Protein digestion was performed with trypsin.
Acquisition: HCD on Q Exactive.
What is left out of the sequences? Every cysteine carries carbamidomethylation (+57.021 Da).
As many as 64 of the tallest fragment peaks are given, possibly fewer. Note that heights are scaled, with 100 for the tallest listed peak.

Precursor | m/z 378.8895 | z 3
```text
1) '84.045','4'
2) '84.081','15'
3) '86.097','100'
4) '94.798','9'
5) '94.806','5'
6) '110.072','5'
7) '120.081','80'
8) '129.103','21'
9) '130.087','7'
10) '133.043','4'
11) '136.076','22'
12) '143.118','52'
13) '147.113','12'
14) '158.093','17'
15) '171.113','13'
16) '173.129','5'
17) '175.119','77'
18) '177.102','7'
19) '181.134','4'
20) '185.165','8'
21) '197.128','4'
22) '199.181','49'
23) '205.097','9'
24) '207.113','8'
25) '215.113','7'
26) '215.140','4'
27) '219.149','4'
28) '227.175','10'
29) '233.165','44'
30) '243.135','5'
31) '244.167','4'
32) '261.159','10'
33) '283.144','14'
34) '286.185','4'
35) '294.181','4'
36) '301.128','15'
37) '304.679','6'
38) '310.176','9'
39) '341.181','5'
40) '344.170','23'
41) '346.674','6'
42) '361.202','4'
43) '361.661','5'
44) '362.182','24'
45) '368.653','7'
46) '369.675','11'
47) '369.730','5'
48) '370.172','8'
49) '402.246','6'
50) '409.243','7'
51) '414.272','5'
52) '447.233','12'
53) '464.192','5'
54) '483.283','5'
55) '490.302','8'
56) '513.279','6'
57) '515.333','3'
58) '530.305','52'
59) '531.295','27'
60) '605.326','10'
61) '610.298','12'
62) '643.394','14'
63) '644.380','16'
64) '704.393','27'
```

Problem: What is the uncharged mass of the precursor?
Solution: M = (m/z − 1.00728) × 3 = 1133.647 Da.

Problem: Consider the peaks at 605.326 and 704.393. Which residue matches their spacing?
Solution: Subtraction gives 99.067, which matches the residue mass of valine (V) (99.068).

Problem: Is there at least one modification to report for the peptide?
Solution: No reportable modification.

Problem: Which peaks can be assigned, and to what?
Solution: 147.11 (y1 +K); 490.30 (y4 +TNK); 605.33 (y5 +D); 704.39 (y6 +V); 409.24 (y7++ +I); 171.11 (b2 +AV); 129.10 (y1-H2O); 130.09 (y1-NH3); 143.12 (a2); 84.08 (imm. K-NH3); 86.10 (imm. L/I); 120.08 (imm. F)

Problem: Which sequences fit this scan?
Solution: AVFIVDTNKK
Conf.: 99%

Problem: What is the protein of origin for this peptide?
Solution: 1-Cys peroxiredoxin (PSYICH_LOCUS8842, A0A9P0GD88), residues 129 to 138.

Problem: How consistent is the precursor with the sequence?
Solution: Against the calculated m/z of 378.8888, the error is +1.9 ppm.